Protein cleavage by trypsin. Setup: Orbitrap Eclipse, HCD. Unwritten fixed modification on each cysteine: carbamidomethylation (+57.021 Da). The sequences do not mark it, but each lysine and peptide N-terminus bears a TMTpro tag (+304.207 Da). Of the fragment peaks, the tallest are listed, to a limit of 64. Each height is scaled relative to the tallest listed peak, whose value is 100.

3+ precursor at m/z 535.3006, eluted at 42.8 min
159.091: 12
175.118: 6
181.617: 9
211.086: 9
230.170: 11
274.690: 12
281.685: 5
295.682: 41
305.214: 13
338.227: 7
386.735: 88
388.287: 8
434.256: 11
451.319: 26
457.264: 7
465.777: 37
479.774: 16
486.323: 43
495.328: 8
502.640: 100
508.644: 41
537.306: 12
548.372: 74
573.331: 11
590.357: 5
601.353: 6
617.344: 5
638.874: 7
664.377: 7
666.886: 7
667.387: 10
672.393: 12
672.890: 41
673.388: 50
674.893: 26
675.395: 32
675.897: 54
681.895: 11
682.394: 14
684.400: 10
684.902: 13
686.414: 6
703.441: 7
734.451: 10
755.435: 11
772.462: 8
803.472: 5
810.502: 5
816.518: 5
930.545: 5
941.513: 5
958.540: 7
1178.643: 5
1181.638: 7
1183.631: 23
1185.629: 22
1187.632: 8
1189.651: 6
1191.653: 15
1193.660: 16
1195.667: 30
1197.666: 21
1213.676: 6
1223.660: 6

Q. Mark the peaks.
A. 159.091 immonium W, 274.690 y2++, 295.682 b2++, 305.214 tag ion, 386.735 b4-H3PO4++, 434.256 b1, 451.319 y1, 479.774 b5-H3PO4++, 502.640 precursor-H3PO4+++, 548.372 y2, 573.331 b2-NH3, 590.357 b2, 686.414 b3-NH3, 703.441 b3, 734.451 y3, 772.462 b4-H3PO4, 803.472 y4-H3PO4, 958.540 b5-H3PO4

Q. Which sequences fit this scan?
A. ERLS[Phospho]WPK, probability 0.99

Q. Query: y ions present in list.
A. y1, y2 and y3.

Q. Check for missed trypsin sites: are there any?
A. The chain stayed uncut after R2, which makes 1.